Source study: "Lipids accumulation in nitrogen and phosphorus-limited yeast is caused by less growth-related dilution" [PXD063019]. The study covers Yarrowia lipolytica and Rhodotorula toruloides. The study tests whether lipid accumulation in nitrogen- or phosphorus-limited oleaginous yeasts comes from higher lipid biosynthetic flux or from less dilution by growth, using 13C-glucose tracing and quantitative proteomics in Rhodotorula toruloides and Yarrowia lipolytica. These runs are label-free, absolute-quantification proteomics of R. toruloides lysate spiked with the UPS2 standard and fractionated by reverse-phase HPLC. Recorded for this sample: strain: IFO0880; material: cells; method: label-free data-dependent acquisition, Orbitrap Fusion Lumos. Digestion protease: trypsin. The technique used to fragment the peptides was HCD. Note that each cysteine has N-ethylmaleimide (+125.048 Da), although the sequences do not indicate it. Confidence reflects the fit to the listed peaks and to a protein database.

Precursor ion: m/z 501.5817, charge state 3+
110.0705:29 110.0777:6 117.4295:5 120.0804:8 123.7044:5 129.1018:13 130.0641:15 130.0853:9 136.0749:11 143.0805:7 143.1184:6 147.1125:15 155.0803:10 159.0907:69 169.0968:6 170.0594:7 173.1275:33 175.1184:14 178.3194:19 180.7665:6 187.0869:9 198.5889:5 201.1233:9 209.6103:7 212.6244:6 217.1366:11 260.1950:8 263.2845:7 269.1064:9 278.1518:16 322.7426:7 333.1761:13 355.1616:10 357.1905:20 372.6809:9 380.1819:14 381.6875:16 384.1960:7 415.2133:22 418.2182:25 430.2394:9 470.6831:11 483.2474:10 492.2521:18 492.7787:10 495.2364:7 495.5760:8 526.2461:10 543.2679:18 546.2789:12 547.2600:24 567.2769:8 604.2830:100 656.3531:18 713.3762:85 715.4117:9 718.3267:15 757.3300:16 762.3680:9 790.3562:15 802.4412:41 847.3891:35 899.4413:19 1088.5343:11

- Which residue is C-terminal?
  It is lysine (K).

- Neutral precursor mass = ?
  It is 1501.723 Da, since (m/z − 1.00728) × 3 gives that value.

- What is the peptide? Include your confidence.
  RFNEGWGLQHMK
Estimated probability: 0.99

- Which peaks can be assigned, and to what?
  604.2830 b5 | 713.3762 y6 | 159.0907 immonium W | 847.3891 b7 | 110.0705 immonium H | 418.2182 b3 | 547.2600 b4 | 415.2133 y3 | 357.1905 y6++ | 899.4413 y7 | 543.2679 y4 | 656.3531 y5 | 278.1518 y2 | 790.3562 b6 | 147.1125 y1 | 129.1018 y1-H2O | 1088.5343 b9 | 526.2461 y4-NH3 | 130.0853 y1-NH3 | 762.3680 a6 | 269.1064 internal-HM | 120.0804 immonium F | 495.5760 p-H2O+++ | 209.6103 b3++

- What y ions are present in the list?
  y1, y2, y3, y4, y5, y6 and y7.

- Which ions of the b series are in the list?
  b3, b4, b5, b6, b7 and b9.

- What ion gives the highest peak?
  Ion: b5. m/z: 604.2830. Corresponds to the first 5 residues (RFNEG), charge 1+.